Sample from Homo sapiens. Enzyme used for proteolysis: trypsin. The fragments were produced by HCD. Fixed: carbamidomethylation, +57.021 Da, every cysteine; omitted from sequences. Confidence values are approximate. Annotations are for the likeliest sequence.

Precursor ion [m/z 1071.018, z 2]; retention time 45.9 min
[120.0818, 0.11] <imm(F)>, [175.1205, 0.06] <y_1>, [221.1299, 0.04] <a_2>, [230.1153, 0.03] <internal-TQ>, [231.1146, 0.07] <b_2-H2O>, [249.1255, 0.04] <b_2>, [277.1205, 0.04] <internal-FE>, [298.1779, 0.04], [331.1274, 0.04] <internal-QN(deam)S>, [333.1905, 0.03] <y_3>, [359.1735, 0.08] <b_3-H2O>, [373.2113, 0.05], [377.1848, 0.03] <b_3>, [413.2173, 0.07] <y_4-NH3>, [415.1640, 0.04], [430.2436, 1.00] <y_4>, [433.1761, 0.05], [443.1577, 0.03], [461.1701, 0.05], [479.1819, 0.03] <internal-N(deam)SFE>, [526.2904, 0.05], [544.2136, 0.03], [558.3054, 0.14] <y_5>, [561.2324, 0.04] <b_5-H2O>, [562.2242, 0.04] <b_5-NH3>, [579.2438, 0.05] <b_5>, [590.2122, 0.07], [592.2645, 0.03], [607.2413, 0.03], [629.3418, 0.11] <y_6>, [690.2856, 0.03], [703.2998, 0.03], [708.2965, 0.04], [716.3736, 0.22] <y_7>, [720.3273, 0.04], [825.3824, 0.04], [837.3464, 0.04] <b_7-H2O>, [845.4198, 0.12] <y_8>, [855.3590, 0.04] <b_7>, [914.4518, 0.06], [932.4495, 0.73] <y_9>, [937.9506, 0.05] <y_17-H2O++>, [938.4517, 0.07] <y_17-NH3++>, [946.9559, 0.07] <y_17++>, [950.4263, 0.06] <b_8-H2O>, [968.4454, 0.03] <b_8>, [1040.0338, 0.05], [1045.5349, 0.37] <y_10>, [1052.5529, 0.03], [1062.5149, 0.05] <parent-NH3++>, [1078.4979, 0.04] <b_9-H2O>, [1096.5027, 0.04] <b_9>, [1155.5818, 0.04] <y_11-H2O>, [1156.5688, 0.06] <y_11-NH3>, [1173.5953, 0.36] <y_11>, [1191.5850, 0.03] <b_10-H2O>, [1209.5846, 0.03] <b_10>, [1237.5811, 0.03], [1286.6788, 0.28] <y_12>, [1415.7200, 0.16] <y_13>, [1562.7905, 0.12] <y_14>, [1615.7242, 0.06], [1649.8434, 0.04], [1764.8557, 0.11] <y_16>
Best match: FTQN(deam)SFELQISESAQPGTR
Certainty: confident, 99%
Elemental formula: C92H141N25O34
Calculated monoisotopic mass: 2140.0073 Da
Explained intensity: 85%
Bond coverage: 15 of 18
Order not shown by the fragments: F1-T2, N4-S5, G17-T18